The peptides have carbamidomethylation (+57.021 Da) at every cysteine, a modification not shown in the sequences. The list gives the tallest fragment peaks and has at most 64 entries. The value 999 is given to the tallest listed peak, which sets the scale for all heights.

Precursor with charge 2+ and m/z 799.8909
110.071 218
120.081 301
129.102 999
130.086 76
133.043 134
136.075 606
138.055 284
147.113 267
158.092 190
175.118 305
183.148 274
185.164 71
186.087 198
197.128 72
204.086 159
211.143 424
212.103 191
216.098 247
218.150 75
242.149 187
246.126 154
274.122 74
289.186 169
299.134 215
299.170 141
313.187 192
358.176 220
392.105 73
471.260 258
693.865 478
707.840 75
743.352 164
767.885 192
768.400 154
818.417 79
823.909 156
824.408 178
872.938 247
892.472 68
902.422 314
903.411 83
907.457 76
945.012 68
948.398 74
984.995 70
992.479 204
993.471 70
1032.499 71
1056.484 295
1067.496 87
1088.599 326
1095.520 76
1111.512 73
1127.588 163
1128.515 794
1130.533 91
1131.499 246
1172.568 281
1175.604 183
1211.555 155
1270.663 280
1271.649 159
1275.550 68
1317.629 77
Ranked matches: {"LPIM(+15.99)PEPGEDETVR": 0.99}
Formula: C68H111N17O25S
Calculated monoisotopic mass: 1597.7658 Da
Mass error: +0.9 ppm
Explained intensity: 27%
Measured neutral mass: 1597.767 Da
Residues the ladder does not order: P5-E6, P7-D10, E11-V13
Fragment ions:
158.092 y1-NH3
175.118 y1
183.148 a2
211.143 b2
358.176 PIM(+15.99) internal
471.260 b4
743.352 y13²⁺
767.885 p-CH4SO²⁺
902.422 y8
1095.520 b10
1128.515 y10
1211.555 y11-CH4SO
1275.550 y11

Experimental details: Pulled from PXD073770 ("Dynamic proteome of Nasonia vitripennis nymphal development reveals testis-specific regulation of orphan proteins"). Source species: Nasonia vitripennis. Enzyme: trypsin. Spectra were acquired on Q Exactive HF.